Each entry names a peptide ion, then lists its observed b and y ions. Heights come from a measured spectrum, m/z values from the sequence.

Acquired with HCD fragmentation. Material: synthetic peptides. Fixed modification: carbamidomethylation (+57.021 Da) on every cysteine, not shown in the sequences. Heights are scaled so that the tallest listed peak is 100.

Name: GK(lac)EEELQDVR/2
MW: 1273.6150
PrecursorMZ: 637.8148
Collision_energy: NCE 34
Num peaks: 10
175.1190 92 y1
258.1448 65 b2
274.1874 99 y2
387.1874 23 b3
389.2143 59 y3
517.2729 26 y4
630.3569 21 y5
759.3995 37 y6
888.4421 71 y7
1017.4847 100 y8

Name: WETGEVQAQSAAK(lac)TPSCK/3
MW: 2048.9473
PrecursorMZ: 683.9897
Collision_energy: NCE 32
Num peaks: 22
147.1128 40 y1
296.6416 4 y5^2
316.1292 93 b2
394.1755 2 y3
396.6996 2 y6^2
417.1768 41 b3
474.1983 18 b4
592.2759 1 y5
603.2409 100 b5
702.3093 76 b6
729.8466 1 b13^2
788.8854 3 y14^2
828.8969 1 b15^2
830.3679 64 b7
872.4128 3 b16^2
901.4050 28 b8
1029.4636 8 b9
1116.4956 3 b10
1149.5569 1 y10
1187.5327 13 b11
1258.5698 6 b12
1458.6859 1 b13

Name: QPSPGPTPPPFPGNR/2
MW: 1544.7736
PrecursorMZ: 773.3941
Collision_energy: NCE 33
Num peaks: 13
175.1190 100 y1
226.1186 12 b2
289.1619 4 y2
313.1506 47 b3
346.1833 4 y3
441.2350 10 y8^2
443.2361 38 y4
590.3045 5 y5
687.3573 8 y6
784.4100 11 y7
881.4628 57 y8
1233.6375 7 y12
1320.6696 24 y13

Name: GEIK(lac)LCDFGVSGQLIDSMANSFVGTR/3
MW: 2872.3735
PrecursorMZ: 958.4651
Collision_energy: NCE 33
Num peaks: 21
175.1190 17 y1
187.0713 7 b2
276.1666 4 y2
300.1554 19 b3
333.1881 30 y3
432.2565 17 y4
500.2715 33 b4
579.3250 11 y5
613.3555 22 b5
639.8054 4 b11^2
666.3569 22 y6
780.3999 38 y7
851.4370 66 y8
982.4775 22 y9
1011.9792 7 b18^2
1069.5095 47 y10
1092.5031 7 b9
1184.5365 100 y11
1297.6205 52 y12
1410.7046 18 y13
1682.8167 6 y16

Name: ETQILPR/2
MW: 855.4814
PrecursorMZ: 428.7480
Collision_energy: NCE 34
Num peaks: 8
175.1190 96 y1
231.0975 4 b2
272.1717 100 y2
359.1561 3 b3
385.2558 87 y3
498.3398 85 y4
626.3984 41 y5
727.4461 5 y6

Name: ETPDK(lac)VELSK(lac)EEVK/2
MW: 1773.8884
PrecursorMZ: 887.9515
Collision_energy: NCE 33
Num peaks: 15
147.1128 28 y1
231.0975 7 b2
246.1812 9 y2
375.2238 15 y3
504.2664 20 y4
643.2933 7 b5
704.3825 20 y5
772.9063 64 y12^2
791.4146 51 y6
904.4986 36 y7
1033.5411 100 y8
1132.6096 54 y9
1332.7257 11 y10
1447.7527 12 y11
1544.8054 19 y12

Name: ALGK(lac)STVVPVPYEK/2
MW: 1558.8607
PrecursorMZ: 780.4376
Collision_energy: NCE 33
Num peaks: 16
147.1128 11 y1
185.1284 17 b2
242.1499 5 b3
276.1554 7 y2
439.2187 5 y3
442.2660 7 b4
529.2980 3 b5
536.2715 100 y4
635.3399 4 y5
732.3926 60 y6
831.4611 25 y7
930.5295 9 y8
1031.5771 13 y9
1118.6093 31 y10
1318.7253 2 y11
1375.7467 6 y12

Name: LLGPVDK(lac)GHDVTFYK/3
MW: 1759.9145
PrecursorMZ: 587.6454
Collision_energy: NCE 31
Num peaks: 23
147.1128 100 y1
227.1754 35 b2
284.1969 6 b3
310.1761 29 y2
329.1840 12 y5^2
455.2269 1 y7^2
457.2445 10 y3
483.7376 1 y8^2
558.2922 7 y4
583.7957 13 y9^2
641.3091 38 y10^2
657.3607 9 y5
690.8433 18 y11^2
726.3801 1 b13^2
739.3698 25 y12^2
767.8804 57 y13^2
772.3876 9 y6
824.4225 15 y14^2
909.4465 13 y7
966.4680 27 y8
1166.5841 11 y9
1281.6110 15 y10
1380.6794 8 y11

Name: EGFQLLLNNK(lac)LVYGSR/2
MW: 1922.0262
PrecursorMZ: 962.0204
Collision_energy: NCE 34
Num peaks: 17
175.1190 23 y1
187.0713 14 b2
262.1510 7 y2
319.1725 29 y3
462.1983 14 b4
482.2358 55 y4
575.2824 14 b5
581.3042 24 y5
688.3665 7 b6
694.3882 18 y6
894.5043 14 y7
1008.5472 32 y8
1122.5902 96 y9
1235.6743 100 y10
1348.7583 80 y11
1461.8424 29 y12
1589.9010 6 y13

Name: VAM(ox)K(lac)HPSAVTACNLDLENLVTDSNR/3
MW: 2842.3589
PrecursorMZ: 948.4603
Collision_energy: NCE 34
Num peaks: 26
171.1128 15 b2
175.1190 54 y1
289.1619 5 y2
346.1721 5 y6^2
376.1939 69 y3
455.7262 8 b8^2
491.2209 24 y4
518.2643 9 b4
555.7842 10 b10^2
592.2686 100 y5
655.3232 33 b5
691.3369 94 y6
804.4210 33 y7
910.4451 31 b8
918.4639 90 y8
1002.9864 6 y18^2
1009.5135 40 b9
1047.5065 70 y9
1077.0220 45 b19^2
1095.0288 7 y20^2
1110.5612 24 b10
1160.5906 49 y10
1181.5983 33 b11
1275.6176 69 y11
1388.7015 13 y12
1502.7445 10 y13

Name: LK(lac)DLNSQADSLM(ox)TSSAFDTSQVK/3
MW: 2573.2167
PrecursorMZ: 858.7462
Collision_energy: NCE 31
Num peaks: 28
147.1128 53 y1
246.1812 24 y2
314.2074 75 b2
372.2003 11 b6^2
374.2398 17 y3
429.2344 100 b3
461.2718 21 y4
471.7482 12 b8^2
491.7456 10 y9^2
529.2617 5 b9^2
542.3184 48 b4
562.3195 60 y5
572.7776 14 b10^2
629.3197 14 b11^2
656.3614 25 b5
659.3032 11 y12^2
677.3464 79 y6
743.3934 34 b6
824.4149 73 y7
871.4520 13 b7
895.4520 83 y8
982.4840 60 y9
1057.5160 19 b9
1069.5160 58 y10
1144.5481 13 b10
1170.5637 92 y11
1214.5629 13 b22^2
1317.5991 22 y12

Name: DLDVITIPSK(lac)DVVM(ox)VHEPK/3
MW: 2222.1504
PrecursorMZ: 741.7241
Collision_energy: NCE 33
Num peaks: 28
147.1128 6 y1
187.1077 14 y3^2
229.1183 42 b2
244.1656 35 y2
344.1452 100 b3
373.2082 3 y3
443.2137 21 b4
510.2671 8 y4
556.2977 1 b5
609.3355 4 y5
635.3290 4 y10^2
635.3323 4 b11^2
657.3454 1 b6
678.8450 7 y11^2
727.3714 88 y12^2
756.3709 8 y6
783.9135 10 y13^2
834.4373 3 y14^2
855.4393 8 y7
890.9793 2 y15^2
954.5077 8 y8
954.5142 8 b9
1069.5347 12 y9
1269.6508 4 y10
1269.6572 4 b11
1356.6827 6 y11
1453.7356 40 y12
1667.8673 1 y14

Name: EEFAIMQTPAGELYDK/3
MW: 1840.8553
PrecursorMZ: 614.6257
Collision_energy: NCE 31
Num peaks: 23
147.1128 41 y1
259.0925 35 b2
262.1397 21 y2
269.6472 1 y4^2
398.1978 6 y7^2
406.1609 27 b3
425.2031 14 y3
446.7242 39 y8^2
477.1980 19 b4
497.2480 15 y9^2
538.2871 21 y4
561.2773 2 y10^2
590.2820 23 b5
667.3297 5 y5
683.3396 4 y12^2
721.3225 13 b6
724.3512 42 y6
795.3883 25 y7
849.3811 1 b7
892.4411 100 y8
993.4888 10 y9
1121.5474 3 y10
1252.5878 4 y11